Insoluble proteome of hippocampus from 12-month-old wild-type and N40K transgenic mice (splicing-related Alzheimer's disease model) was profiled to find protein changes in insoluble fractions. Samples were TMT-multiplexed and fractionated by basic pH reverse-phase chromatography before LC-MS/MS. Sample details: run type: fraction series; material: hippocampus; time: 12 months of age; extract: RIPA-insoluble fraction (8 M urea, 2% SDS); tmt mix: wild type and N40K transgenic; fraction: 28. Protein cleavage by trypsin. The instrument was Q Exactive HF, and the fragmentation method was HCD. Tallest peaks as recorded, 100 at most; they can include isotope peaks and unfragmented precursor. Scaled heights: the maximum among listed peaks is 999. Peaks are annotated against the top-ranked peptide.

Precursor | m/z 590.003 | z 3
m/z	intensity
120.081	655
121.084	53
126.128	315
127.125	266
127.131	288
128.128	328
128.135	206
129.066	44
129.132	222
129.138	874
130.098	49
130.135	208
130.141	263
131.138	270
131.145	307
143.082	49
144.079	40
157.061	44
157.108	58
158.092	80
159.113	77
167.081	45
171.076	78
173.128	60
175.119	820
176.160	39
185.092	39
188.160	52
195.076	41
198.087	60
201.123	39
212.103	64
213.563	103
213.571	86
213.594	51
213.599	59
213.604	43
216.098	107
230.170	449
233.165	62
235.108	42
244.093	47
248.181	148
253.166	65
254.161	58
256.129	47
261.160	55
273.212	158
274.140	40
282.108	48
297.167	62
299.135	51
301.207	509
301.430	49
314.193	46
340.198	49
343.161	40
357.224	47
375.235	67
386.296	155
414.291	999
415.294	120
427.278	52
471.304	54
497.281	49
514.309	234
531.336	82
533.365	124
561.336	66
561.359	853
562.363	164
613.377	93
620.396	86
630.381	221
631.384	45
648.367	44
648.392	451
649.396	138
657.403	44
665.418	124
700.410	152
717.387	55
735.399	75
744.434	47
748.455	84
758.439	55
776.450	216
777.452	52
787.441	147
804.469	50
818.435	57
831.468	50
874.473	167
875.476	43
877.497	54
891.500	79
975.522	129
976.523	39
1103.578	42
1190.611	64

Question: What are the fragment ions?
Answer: 120.081: imm(F), 121.084: imm(F) M+1, 126.128: reporter, 127.125: reporter, 127.131: reporter, 128.128: reporter, 128.135: reporter, 129.132: reporter, 129.138: reporter, 130.135: reporter, 130.141: reporter, 131.138: reporter, 131.145: reporter, 157.108: y1-H2O, 158.092: y1-NH3, 173.128: int(SL-CO), 175.119: y1, 198.087: int(SQ-H2O), 201.123: int(SL), 216.098: int(SQ), 230.170: intact tag, 233.165: int(LF-CO), 235.108: int(FS), 256.129: int(SSV-H2O), 261.160: int(LF), 273.212: a1, 274.140: int(SSV), 301.207: b1, 314.193: y2-NH3, 357.224: int(SLR), 386.296: a2, 414.291: b2, 415.294: b2 M+1, 427.278: y3-NH3, 514.309: y4-NH3, 531.336: y4, 533.365: a3, 561.359: b3, 562.363: b3 M+1, 613.377: y5-NH3, 620.396: a4, 630.381: b4-H2O, 631.384: b4-H2O M+1, 648.392: b4, 649.396: b4 M+1, 700.410: y6-NH3, 748.455: a5, 758.439: b5-H2O, 776.450: b5, 777.452: b5 M+1, 787.441: y7-NH3, 804.469: y7, 874.473: y8-NH3, 875.476: y8-NH3 M+1, 877.497: b6, 891.500: y8, 975.522: y9-NH3, 976.523: y9-NH3 M+1, 1103.578: y10-NH3, 1190.611: y11-NH3

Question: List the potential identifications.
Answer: {"(tmt)-ALFSQTSSSVSLRR": "near certain, 99%"}